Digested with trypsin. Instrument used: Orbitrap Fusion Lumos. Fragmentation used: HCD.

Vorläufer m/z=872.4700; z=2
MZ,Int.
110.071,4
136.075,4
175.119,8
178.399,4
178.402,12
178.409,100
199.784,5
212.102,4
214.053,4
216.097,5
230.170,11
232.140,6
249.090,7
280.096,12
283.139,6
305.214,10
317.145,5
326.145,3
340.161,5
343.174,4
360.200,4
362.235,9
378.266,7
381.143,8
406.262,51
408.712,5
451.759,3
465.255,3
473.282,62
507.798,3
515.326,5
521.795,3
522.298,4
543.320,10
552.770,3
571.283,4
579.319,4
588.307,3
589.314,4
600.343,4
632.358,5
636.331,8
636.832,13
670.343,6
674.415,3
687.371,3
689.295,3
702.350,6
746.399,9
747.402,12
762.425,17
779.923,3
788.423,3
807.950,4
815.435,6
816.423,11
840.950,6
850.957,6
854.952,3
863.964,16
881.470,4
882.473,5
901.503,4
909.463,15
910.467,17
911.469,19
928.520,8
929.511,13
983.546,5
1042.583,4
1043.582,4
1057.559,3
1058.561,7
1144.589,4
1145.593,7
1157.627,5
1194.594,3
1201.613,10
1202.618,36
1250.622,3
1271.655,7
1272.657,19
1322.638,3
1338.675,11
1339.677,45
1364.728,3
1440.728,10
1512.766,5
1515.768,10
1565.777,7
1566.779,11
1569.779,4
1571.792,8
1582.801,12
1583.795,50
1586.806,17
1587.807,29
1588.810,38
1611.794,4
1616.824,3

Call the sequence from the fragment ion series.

The precursor has m/z 872.4700 and charge 2+, which gives a neutral mass of 1742.925 Da.

y ladder from the C-terminus, baseline water + proton = 19.018:
y1 175.119: +156.101 = R
y2 232.140: +57.021 = G
y3 360.200: +128.060 = Q
y4 473.282: +113.082 = L/I
y5 588.307: +115.025 = D
y6 702.350: +114.043 = N
y7 815.435: +113.085 = L/I
y8 928.520: +113.085 = L/I
y9 1057.559: +129.039 = E
y10 1144.589: +87.030 = S
y11 1201.613: +57.024 = G
y12 1338.675: +137.062 = H
How far from the last y ion to MH+? 405.26 = T with the terminal +304.21

Reading the b ions from the N-terminus, with a proton (1.007) as the start:
b1 406.262: +405.255 = T with the terminal +304.21
b2 543.320: +137.058 = H
b3 600.343: +57.023 = G
b4 687.371: +87.028 = S
b5 816.423: +129.052 = E
b7 1042.583: +226.160 = a gap consistent with L/I + L/I
b9 1271.655: +229.072 = maybe D + N; order not shown

With a calculated mass of 1742.924 Da, (+304.21)-THGSEIINDLQGR is the matched peptide. The steps do not tell L from I, so the letters chosen there are not shown by the ladders.

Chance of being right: 0.99
Fragment annotation: 110.071 Imm-H | 175.119 y1 | 232.140 y2 | 305.214 tag ion | 343.174 y3-NH3 | 360.200 y3 | 378.266 a1 | 406.262 b1 | 465.255 b6++ | 473.282 y4 | 515.326 a2 | 521.795 b7++ | 543.320 b2 | 571.283 y5-NH3 | 588.307 y5 | 600.343 b3 | 636.331 b9++ | 687.371 b4 | 702.350 y6 | 788.423 a5 | 815.435 y7 | 816.423 b5 | 928.520 y8 | 1042.583 b7 | 1043.582 b7 iso1 | 1057.559 y9 | 1144.589 y10 | 1201.613 y11 | 1271.655 b9 | 1338.675 y12